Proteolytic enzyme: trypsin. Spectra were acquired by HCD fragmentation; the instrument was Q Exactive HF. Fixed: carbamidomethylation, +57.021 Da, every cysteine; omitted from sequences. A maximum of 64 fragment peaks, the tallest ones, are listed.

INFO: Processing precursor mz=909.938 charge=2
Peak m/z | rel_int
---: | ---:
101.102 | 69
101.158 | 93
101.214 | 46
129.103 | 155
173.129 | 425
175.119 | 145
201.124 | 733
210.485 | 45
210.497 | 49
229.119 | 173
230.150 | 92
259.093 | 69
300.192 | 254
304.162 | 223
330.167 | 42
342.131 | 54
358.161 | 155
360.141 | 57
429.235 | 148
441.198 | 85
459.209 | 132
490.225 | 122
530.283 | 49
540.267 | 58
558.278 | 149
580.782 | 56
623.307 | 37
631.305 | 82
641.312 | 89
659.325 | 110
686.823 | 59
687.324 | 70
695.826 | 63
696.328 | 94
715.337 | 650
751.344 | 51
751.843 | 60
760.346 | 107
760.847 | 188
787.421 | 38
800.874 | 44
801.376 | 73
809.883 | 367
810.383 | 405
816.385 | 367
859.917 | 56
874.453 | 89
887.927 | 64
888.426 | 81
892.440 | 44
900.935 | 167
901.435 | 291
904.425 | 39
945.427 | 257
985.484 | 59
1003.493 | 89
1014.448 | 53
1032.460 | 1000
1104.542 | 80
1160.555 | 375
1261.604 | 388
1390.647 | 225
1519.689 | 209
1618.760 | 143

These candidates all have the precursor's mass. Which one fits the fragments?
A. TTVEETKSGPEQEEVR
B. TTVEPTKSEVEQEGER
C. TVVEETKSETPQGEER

TVVEETKSETPQGEER, candidate C.

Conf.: 0.99
Ion assignments: 175.119 (y1); 304.162 (y2); 490.225 (y4); 715.337 (y6); 816.385 (y7); 945.427 (y8); 1032.460 (y9); 1160.555 (y10); 580.782 (y10(2+)); 1261.604 (y11); 631.305 (y11(2+)); 1390.647 (y12); 695.826 (y12(2+)); 1519.689 (y13); 760.346 (y13(2+)); 1618.760 (y14); 809.883 (y14(2+)); 201.124 (b2); 300.192 (b3); 429.235 (b4); 558.278 (b5); 659.325 (b6); 787.421 (b7); 874.453 (b8); 1003.493 (b9); 1104.542 (b10); 1014.448 (y9-18); 686.823 (y12-18(2+)); 751.344 (y13-18(2+)); 800.874 (y14-18(2+)); 801.376 (y14-17(2+)); 540.267 (b5-18); 641.312 (b6-18); 985.484 (b9-18); 173.129 (a2); 530.283 (a5); 900.935 (parent-18(2+)); 901.435 (parent-17(2+)); 229.119 (int VE); 230.150 (int TK); 259.093 (int EE); 342.131 (int EET-18); 358.161 (int VEE); 360.141 (int EET); 459.209 (int VEET); 687.324 (y12-18(2+) isotope); 696.328 (y12(2+) isotope); 751.843 (y13-18(2+) isotope); 760.847 (y13(2+) isotope); 810.383 (y14(2+) isotope)